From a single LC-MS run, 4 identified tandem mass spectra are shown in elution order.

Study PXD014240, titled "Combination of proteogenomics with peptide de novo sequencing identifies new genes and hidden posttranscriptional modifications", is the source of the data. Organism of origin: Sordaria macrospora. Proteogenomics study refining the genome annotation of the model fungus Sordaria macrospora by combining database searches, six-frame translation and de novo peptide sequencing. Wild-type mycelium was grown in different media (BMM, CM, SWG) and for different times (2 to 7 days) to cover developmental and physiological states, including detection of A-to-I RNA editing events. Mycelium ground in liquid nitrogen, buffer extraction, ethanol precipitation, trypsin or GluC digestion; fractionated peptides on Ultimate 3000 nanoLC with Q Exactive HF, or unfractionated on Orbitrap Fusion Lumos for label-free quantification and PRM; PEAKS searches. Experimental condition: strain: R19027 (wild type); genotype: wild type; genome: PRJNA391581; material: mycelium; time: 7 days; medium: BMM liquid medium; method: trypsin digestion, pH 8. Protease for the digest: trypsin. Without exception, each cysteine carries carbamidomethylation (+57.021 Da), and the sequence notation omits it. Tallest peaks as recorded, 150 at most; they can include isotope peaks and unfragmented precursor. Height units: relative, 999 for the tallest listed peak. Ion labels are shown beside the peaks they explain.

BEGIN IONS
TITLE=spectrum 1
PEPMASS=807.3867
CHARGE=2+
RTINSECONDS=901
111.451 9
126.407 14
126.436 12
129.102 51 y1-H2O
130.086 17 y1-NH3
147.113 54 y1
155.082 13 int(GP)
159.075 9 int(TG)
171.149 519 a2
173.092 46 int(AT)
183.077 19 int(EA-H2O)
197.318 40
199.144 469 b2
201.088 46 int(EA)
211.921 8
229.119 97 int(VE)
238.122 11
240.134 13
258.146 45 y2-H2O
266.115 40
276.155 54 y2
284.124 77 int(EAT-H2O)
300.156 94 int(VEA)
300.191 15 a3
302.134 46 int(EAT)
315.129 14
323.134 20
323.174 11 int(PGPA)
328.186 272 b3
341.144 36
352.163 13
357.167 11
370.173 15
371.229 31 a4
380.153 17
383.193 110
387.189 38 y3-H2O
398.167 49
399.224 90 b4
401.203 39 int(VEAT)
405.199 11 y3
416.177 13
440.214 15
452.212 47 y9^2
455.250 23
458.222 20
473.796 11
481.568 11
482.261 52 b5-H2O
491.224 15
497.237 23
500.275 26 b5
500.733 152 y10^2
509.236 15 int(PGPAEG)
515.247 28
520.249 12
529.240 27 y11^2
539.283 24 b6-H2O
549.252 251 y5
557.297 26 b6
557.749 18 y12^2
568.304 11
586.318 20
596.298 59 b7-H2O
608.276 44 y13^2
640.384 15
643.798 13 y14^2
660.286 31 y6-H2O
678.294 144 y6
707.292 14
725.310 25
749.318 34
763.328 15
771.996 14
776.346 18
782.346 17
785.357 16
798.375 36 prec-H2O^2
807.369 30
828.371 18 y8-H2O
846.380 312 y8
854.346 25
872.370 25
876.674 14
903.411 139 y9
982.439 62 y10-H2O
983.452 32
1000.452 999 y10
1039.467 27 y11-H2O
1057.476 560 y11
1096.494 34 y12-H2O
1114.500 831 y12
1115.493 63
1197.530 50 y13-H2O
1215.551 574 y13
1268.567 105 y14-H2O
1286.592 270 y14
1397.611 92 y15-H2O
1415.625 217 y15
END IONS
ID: VVEATGGPGPAEGSEEK (99%)
Modified residues: none
Theoretical neutral mass: 1612.7580 Da
Precursor error: +0.5 ppm
Bond coverage: 13 of 16
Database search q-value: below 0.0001
Source protein: Mediator of RNA polymerase II transcription subunit 10 (MED10, A0A8S8ZGQ5)
Location: 174-190
Species: Sordaria macrospora
Stretches of unproven order: P10-A11, G13-S14

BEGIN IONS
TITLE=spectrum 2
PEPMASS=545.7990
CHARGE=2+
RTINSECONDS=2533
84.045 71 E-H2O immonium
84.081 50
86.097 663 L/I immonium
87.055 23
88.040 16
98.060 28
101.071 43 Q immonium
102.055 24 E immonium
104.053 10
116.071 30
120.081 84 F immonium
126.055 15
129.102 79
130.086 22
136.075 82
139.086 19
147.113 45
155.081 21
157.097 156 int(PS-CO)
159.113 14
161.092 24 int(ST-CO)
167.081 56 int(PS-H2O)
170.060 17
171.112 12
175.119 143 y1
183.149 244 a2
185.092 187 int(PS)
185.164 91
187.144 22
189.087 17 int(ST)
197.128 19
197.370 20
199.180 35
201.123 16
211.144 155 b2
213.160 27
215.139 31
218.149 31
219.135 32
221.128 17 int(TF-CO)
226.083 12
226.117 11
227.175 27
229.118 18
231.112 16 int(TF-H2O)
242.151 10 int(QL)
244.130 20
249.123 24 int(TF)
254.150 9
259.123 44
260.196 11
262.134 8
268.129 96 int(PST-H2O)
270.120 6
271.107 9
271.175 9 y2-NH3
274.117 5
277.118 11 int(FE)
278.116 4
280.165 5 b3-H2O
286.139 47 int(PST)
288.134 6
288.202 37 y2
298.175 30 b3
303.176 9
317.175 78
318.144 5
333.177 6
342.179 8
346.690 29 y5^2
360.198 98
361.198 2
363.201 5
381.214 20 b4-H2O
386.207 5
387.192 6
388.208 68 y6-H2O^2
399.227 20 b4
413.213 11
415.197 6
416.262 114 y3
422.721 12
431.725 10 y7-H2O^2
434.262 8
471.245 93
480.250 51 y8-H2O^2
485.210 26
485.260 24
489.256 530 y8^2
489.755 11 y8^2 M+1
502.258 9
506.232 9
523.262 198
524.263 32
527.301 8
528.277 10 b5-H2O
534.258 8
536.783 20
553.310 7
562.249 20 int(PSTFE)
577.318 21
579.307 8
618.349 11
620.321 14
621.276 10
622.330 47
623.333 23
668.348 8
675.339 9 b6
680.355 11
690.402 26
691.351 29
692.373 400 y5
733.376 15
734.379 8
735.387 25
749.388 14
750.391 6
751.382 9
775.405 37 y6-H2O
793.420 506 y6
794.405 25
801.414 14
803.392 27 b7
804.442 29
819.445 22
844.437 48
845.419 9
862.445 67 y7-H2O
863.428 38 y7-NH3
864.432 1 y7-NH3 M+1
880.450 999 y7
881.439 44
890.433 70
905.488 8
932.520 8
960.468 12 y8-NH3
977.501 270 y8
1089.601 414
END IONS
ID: LPSTFEQLR (99%)
Modified residues: none
Theoretical neutral mass: 1089.5819 Da
Precursor error: +1.5 ppm
Bond coverage: 7 of 8
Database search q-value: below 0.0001
Source protein: Calcium channel YVC1-like C-terminal transmembrane domain-containing protein (SMACR_04727, A0A8S8ZIH9)
Location: 70-78
Species: Sordaria macrospora
Stretches of unproven order: F5-E6
Likely also present: NQVAMNPSNTVFDAK, 3+, precursor 545.93. Ions: 147.113 = y1, 218.149 = y2, 333.177 = y3, 342.179 = b3, 413.213 = b4, 794.405 = y7, 881.439 = y8

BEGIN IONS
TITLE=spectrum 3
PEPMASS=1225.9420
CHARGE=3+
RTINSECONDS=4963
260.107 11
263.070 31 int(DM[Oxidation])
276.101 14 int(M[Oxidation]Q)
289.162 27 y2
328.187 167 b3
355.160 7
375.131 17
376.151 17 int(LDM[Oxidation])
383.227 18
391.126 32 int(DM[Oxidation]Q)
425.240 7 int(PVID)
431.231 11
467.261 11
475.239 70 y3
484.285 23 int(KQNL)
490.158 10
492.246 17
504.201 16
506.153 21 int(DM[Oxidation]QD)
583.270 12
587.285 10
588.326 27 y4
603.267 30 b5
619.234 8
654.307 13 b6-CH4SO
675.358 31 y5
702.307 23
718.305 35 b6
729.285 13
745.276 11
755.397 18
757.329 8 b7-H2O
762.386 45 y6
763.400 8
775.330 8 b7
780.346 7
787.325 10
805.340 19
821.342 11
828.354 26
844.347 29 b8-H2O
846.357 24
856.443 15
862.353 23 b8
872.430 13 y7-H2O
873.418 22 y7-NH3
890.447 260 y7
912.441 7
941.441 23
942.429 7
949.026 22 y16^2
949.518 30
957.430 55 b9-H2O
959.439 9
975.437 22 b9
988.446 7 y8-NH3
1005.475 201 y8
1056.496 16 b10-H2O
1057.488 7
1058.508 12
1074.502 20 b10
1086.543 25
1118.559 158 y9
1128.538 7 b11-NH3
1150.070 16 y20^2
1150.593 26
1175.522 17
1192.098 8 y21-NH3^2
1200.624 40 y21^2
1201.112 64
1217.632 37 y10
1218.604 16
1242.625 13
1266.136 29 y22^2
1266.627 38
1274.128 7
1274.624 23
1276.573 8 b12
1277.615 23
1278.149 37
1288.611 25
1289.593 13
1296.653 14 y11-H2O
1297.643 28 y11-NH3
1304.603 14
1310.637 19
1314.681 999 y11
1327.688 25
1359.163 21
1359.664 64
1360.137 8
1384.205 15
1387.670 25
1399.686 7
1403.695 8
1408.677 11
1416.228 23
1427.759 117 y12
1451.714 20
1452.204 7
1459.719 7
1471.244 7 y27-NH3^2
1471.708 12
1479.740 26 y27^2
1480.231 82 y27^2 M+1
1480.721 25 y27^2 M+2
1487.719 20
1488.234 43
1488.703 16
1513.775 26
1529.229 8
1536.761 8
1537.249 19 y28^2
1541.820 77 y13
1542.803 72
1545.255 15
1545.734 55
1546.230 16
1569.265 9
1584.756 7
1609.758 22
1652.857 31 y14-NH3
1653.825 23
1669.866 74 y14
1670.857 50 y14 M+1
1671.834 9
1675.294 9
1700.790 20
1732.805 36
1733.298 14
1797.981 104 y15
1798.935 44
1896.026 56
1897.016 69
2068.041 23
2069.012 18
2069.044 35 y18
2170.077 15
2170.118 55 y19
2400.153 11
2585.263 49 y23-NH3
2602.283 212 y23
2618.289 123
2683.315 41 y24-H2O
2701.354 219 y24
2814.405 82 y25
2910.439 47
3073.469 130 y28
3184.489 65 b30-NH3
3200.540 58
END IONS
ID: VLDM[Oxidation]QDGSIVAMTETGDVKQNLPVIDQSSLWNR (99%)
Modified residues: oxidation on M4
Theoretical neutral mass: 3674.7920 Da
Precursor error: +3.3 ppm
Bond coverage: 27 of 32
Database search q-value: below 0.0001
Source protein: Translation elongation factor IF5A C-terminal domain-containing protein (SMACR_01601, A0A8S8ZZ67)
Location: 108-140
Species: Sordaria macrospora
Stretches of unproven order: V1-D3, M4-Q5, G16-D17, N32-R33

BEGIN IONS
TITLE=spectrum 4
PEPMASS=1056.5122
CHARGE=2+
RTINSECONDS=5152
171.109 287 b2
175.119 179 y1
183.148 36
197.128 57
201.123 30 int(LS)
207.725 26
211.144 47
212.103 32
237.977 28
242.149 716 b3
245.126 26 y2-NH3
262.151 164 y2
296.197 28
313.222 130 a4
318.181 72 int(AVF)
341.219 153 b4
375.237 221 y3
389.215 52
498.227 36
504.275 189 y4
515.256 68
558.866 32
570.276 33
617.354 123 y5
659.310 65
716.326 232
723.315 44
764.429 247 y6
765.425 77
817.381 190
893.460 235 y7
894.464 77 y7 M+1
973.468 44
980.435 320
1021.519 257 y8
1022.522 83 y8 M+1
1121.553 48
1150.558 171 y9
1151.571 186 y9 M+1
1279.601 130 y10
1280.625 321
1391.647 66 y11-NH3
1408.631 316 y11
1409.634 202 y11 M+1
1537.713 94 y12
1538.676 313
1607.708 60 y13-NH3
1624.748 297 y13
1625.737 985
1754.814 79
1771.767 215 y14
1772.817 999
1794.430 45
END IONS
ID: GLAVFSEEEEQEFLELSR (99%)
Modified residues: none
Theoretical neutral mass: 2111.0059 Da
Precursor error: +1.9 ppm
Bond coverage: 16 of 17
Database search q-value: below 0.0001
Source protein: DNA replication licensing factor MCM5 (SMACR_03239, A0A8S8ZY94)
Location: 301-318
Species: Sordaria macrospora
Stretches of unproven order: G1-L2